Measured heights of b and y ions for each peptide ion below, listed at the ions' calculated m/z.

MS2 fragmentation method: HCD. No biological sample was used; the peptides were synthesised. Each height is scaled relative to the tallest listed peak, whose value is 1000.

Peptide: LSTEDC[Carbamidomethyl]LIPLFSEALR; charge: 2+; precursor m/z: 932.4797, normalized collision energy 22
1. 175.1190 9 y(1)
2. 201.1234 3 b(2)
3. 288.2030 5 y(2)
4. 302.1711 2 b(3)
5. 359.2401 6 y(3)
6. 431.2137 12 b(4)
7. 488.2827 6 y(4)
8. 546.2406 22 b(5)
9. 575.3148 35 y(5)
10. 659.8630 1 y(11)++
11. 706.2712 23 b(6)
12. 717.3765 1 y(12)++
13. 722.3832 22 y(6)
14. 781.8978 2 y(13)++
15. 819.3553 77 b(7)
16. 832.4216 15 y(14)++
17. 835.4672 7 y(7)
18. 875.9376 3 y(15)++
19. 932.5200 1000 y(8)
20. 1029.4921 4 b(9)
21. 1045.6040 91 y(9)
22. 1142.5762 9 b(10)
23. 1158.6881 28 y(10)
24. 1289.6447 12 b(11)
25. 1318.7188 21 y(11)
26. 1376.6766 2 b(12)
27. 1433.7457 20 y(12)
28. 1505.7192 2 b(13)
29. 1562.7883 3 y(13)
30. 1689.8405 2 b(15)

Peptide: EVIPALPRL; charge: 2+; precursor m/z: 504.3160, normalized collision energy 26
1. 132.1019 2 y(1)
2. 229.1183 382 b(2)
3. 288.2030 2 y(2)
4. 333.7185 695 y(6)++
5. 342.2024 74 b(3)
6. 385.2558 57 y(3)
7. 390.2605 111 y(7)++
8. 439.2551 2 b(4)
9. 498.3398 41 y(4)
10. 510.2922 3 b(5)
11. 569.3770 60 y(5)
12. 623.3763 2 b(6)
13. 666.4297 1000 y(6)
14. 779.5138 72 y(7)

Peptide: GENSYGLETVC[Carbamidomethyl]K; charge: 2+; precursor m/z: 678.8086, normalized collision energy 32
1. 147.1128 203 y(1)
2. 187.0713 619 b(2)
3. 301.1143 207 b(3)
4. 307.1435 1000 y(2)
5. 388.1463 184 b(4)
6. 406.2119 236 y(3)
7. 507.2596 346 y(4)
8. 551.2096 16 b(5)
9. 636.3021 306 y(5)
10. 749.3862 124 y(6)
11. 806.4077 699 y(7)
12. 969.4710 181 y(8)
13. 1056.5031 68 y(9)
14. 1170.5459 20 y(10)

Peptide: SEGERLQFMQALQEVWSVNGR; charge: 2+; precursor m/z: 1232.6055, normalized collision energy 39
1. 175.1190 1000 y(1)
2. 217.0819 297 b(2)
3. 232.1404 525 y(2)
4. 346.1833 520 y(3)
5. 532.2838 459 y(5)
6. 559.2471 467 b(5)
7. 603.7822 193 b(10)++
8. 639.3008 375 b(11)++
9. 718.3631 511 y(6)
10. 800.3897 261 b(7)
11. 817.4315 801 y(7)
12. 946.4741 219 y(8)
13. 947.4581 330 b(8)
14. 1031.5361 433 y(17)++
15. 1074.5327 436 y(9)
16. 1078.4987 250 b(9)
17. 1124.5682 633 y(19)++
18. 1187.6167 237 y(10)
19. 1206.5571 299 b(10)
20. 1258.6538 338 y(11)
21. 1277.5942 376 b(11)
22. 1386.7124 461 y(12)
23. 1390.6783 373 b(12)
24. 1517.7529 383 y(13)
25. 1518.7369 318 b(13)
26. 1647.7795 282 b(14)
27. 1664.8213 430 y(14)
28. 1905.9640 310 y(16)

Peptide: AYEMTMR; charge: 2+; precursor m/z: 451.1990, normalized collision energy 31
1. 175.1190 97 y(1)
2. 235.1077 170 b(2)
3. 269.6274 2 y(4)++
4. 306.1594 45 y(2)
5. 364.1503 28 b(3)
6. 407.2071 143 y(3)
7. 415.6804 5 y(6)++
8. 538.2476 426 y(4)
9. 667.2902 1000 y(5)
10. 830.3535 82 y(6)